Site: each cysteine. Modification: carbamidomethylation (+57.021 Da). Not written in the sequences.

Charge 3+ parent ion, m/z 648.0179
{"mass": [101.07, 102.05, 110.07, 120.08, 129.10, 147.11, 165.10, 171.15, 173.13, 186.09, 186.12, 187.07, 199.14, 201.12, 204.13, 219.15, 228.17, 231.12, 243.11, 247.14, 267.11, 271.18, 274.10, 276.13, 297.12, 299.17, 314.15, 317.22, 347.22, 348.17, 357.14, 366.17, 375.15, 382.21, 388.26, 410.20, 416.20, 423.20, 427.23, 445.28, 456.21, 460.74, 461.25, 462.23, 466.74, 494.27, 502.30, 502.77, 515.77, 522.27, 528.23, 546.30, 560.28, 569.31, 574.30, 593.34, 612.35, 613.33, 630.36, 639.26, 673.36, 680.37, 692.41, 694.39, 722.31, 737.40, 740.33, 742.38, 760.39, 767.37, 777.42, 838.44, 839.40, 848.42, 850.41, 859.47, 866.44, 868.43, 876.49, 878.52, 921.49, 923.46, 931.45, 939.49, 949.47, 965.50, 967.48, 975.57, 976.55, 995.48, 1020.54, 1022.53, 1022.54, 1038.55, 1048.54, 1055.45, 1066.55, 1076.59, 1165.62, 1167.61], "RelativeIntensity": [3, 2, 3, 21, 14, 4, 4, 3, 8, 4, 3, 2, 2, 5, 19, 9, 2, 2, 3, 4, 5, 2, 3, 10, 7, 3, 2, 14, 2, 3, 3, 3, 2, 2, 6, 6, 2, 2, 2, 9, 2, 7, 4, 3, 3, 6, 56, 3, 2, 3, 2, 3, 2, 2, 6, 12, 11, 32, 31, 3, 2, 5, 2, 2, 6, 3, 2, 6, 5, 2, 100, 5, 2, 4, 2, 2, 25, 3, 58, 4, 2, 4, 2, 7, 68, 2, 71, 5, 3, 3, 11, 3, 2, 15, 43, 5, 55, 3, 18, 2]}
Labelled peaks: 101.07 is imm Q; 102.05 is imm E; 110.07 is imm H; 120.08 is imm F; 129.10 is y1-H2O; 147.11 is y1; 171.15 is int VV-CO; 173.13 is int TV-CO; 186.09 is int QG; 186.12 is y2-H2O; 187.07 is int GE; 199.14 is int VV; 201.12 is int TV; 204.13 is y2; 219.15 is int VF-CO; 228.17 is b2; 243.11 is int QGG; 247.14 is int VF; 267.11 is int HE; 274.10 is int SGE; 276.13 is int FQ; 299.17 is int GGAL; 314.15 is int QGGA; 317.22 is y3; 347.22 is b3-H2O; 348.17 is int HEV-H2O; 366.17 is int HEV; 375.15 is int SGET; 388.26 is y4; 445.28 is y5; 494.27 is b4; 502.30 is y6; 574.30 is b11-H2O(2+); 593.34 is b5; 613.33 is y7-NH3; 630.36 is y7; 680.37 is b6; 737.40 is b7; 760.39 is y8-NH3; 777.42 is y8; 838.44 is a8; 848.42 is b8-H2O; 859.47 is y9-NH3; 866.44 is b8; 876.49 is y9; 939.49 is a9; 949.47 is b9-H2O; 967.48 is b9; 975.57 is y10; 1038.55 is a10; 1048.54 is b10-H2O; 1066.55 is b10; 1165.62 is b11
Call: VKHEVSGETVVFQGGALGK
How sure: near certain, 99%
Lower-ranked matches: none
Elemental formula: C86H140N24O27; Calculated mass: 1941.0320 Da; Mass error: -0.1 ppm; Intensity explained: 84%; Cleavages seen: 16 of 18

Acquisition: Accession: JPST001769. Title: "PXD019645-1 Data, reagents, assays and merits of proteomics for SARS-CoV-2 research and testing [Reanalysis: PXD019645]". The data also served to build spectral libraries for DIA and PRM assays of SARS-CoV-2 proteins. Proteins were cut into peptides with trypsin. Instrument: Orbitrap Fusion Lumos.